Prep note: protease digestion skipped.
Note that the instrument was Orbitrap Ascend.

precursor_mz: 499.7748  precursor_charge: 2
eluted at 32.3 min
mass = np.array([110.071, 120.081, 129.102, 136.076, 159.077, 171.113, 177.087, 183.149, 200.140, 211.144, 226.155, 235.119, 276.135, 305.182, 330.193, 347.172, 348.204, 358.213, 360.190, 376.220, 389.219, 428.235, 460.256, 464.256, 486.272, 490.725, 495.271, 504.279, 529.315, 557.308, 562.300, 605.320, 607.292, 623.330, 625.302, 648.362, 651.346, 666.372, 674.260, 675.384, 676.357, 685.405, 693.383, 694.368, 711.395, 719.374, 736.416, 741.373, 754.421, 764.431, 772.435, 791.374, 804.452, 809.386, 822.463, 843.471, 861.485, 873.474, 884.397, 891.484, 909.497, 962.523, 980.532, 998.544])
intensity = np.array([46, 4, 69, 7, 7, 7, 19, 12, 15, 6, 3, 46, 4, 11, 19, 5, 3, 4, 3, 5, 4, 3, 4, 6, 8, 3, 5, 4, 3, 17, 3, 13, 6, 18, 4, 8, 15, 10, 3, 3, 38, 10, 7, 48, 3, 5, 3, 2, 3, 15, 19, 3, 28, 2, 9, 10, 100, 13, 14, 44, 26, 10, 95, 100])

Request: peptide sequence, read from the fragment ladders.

The precursor ion (m/z 499.7748, charge 2+) has a neutral mass of 997.535 Da.

Reading from the C-terminal end, the y series starts at water plus a proton (19.018):
y2 177.087: +158.069 = a gap, perhaps A + S, or G + T
y3 305.182: +128.095 = K
y4 376.220: +71.038 = A
y5 504.279: +128.059 = Q
y6 651.346: +147.067 = F
y7 764.431: +113.085 = L/I
y8 861.485: +97.054 = P
Remaining mass between the last y ion and MH+: 137.06 = H

Series: b; read from: N-terminus; start: a proton (1.007):
b2 235.119: +234.112 = a gap, perhaps A + Y, or F + S, or H + P
b3 348.204: +113.085 = L/I
b4 495.271: +147.067 = F
b5 623.330: +128.059 = Q
b6 694.368: +71.038 = A
b7 822.463: +128.095 = K
b8 909.497: +87.034 = S
Beyond the last b ion, up to the whole peptide (MH+, less water): 71.03 = A

Peptide matched to the spectrum: HPLFQAKSA, computed mass 997.535 Da. The steps do not tell L from I, so the letters chosen there are not shown by the ladders.

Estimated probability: 99%
Fragment annotation: 110.071: imm H, 120.081: imm F, 159.077: y2-H2O, 177.087: y2, 183.149: int PL-CO, 200.140: int AK, 211.144: int PL, 235.119: b2, 276.135: int FQ, 305.182: y3, 330.193: b3-H2O, 347.172: int FQA, 348.204: b3, 358.213: y4-H2O, 376.220: y4, 389.219: int LFQ, 460.256: int LFQA, 486.272: y5-H2O, 495.271: b4, 504.279: y5, 557.308: int PLFQA, 605.320: b5-H2O, 623.330: b5, 651.346: y6, 666.372: a6, 676.357: b6-H2O, 685.405: int PLFQAK, 694.368: b6, 764.431: y7, 804.452: b7-H2O, 822.463: b7, 843.471: y8-H2O, 861.485: y8, 891.484: b8-H2O, 909.497: b8, 998.544: parent